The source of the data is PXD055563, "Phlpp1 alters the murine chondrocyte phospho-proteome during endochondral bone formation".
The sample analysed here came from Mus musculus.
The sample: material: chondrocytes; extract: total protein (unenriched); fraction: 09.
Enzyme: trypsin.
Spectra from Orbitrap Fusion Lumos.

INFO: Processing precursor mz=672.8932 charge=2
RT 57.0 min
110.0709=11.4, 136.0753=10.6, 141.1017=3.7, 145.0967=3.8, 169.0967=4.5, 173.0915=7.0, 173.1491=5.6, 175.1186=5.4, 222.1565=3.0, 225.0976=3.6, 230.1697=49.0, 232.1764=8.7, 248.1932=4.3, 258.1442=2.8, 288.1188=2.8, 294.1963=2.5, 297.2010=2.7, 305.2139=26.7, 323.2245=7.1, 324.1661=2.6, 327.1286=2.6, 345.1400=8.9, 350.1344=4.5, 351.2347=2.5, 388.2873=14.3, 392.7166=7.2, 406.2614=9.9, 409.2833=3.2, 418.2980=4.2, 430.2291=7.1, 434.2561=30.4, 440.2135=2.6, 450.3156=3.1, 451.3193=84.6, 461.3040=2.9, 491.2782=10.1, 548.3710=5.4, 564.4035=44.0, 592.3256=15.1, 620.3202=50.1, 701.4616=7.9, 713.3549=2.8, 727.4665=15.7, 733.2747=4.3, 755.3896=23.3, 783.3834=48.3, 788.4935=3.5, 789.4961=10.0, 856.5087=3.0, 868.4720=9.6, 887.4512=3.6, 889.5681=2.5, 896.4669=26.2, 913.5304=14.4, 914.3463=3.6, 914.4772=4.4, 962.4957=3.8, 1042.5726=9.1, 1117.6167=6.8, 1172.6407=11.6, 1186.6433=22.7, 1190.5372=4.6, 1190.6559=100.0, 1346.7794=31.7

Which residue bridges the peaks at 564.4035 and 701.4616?
The gap equals 137.0581 and corresponds to histidine (H), which has a residue mass of 137.0589.

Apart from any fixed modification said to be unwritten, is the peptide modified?
Yes, the peptide is modified: a TMTpro tag on K10.

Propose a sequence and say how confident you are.
* TADGIVSHLK[TMTpro] (prob. 99%)

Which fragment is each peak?
y1 451.3193; y2 564.4035; tag ion 305.2139; imm. H 110.0709; b4 345.1400; y3 701.4616; b2 173.0915; a2 145.0967; y4 788.4935; b3 288.1188; b4-H2O 327.1286; int. VSH 324.1661; b5-H2O 440.2135

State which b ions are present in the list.
b2, b3 and b4.

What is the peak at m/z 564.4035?
The signal at m/z 564.4035 corresponds to y2, namely the last 2 residues (LK), charge 1+.

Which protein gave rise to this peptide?
Protein disulfide-isomerase A3 (Pdia3, P27773), residues 120 to 129.

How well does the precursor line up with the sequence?
m/z (calc) = 672.8940; error = -1.1 ppm.